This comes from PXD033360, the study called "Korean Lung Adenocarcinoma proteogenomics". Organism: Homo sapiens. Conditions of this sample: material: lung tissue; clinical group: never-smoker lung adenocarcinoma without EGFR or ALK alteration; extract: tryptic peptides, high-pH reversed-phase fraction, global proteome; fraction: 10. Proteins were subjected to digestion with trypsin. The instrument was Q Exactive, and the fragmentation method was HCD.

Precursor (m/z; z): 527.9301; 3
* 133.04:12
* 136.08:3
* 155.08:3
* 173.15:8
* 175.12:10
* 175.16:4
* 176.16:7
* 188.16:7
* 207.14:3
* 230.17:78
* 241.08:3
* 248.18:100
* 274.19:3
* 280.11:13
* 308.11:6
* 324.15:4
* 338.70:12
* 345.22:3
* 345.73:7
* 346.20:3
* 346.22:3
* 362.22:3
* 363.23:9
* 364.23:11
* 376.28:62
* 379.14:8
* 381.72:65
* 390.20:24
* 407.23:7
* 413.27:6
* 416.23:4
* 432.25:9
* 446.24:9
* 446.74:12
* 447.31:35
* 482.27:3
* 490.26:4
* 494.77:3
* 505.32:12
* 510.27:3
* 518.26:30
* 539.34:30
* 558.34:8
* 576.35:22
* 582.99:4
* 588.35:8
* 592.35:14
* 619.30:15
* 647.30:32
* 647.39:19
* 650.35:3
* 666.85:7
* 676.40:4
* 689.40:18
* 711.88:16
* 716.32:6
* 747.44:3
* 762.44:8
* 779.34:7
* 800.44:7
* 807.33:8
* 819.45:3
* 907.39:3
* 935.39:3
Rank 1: (tmt)-C(cam)QQ(deam)C(cam)QAEAK(tmt) 98%
Calculated monoisotopic mass: 1580.7693 Da
Share of listed intensity explained: 42%
Bonds covered: 8 of 8
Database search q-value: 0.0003
Source protein: Protein PML (PML, P29590)
Residues: 57-65
Residues the ladder does not order: none
Marked peaks:
* 133.04:12 <C(cam) immonium>
* 136.08:3 <n/a>
* 155.08:3 <n/a>
* 173.15:8 <n/a>
* 175.12:10 <n/a>
* 175.16:4 <n/a>
* 176.16:7 <n/a>
* 188.16:7 <n/a>
* 207.14:3 <n/a>
* 230.17:78 <cleaved tag>
* 241.08:3 <n/a>
* 248.18:100 <n/a>
* 274.19:3 <n/a>
* 280.11:13 <n/a>
* 308.11:6 <n/a>
* 324.15:4 <n/a>
* 338.70:12 <n/a>
* 345.22:3 <n/a>
* 345.73:7 <n/a>
* 346.20:3 <n/a>
* 346.22:3 <n/a>
* 362.22:3 <n/a>
* 363.23:9 <n/a>
* 364.23:11 <n/a>
* 376.28:62 <y1>
* 379.14:8 <n/a>
* 381.72:65 <n/a>
* 390.20:24 <b1>
* 407.23:7 <n/a>
* 413.27:6 <n/a>
* 416.23:4 <n/a>
* 432.25:9 <n/a>
* 446.24:9 <n/a>
* 446.74:12 <n/a>
* 447.31:35 <y2>
* 482.27:3 <n/a>
* 490.26:4 <a2>
* 494.77:3 <n/a>
* 505.32:12 <n/a>
* 510.27:3 <n/a>
* 518.26:30 <b2>
* 539.34:30 <n/a>
* 558.34:8 <y3-H2O>
* 576.35:22 <y3>
* 582.99:4 <n/a>
* 588.35:8 <n/a>
* 592.35:14 <n/a>
* 619.30:15 <a3>
* 647.30:32 <b3>
* 647.39:19 <y4>
* 650.35:3 <n/a>
* 666.85:7 <n/a>
* 676.40:4 <n/a>
* 689.40:18 <n/a>
* 711.88:16 <n/a>
* 716.32:6 <n/a>
* 747.44:3 <n/a>
* 762.44:8 <n/a>
* 779.34:7 <a4>
* 800.44:7 <n/a>
* 807.33:8 <b4>
* 819.45:3 <n/a>
* 907.39:3 <a5>
* 935.39:3 <b5>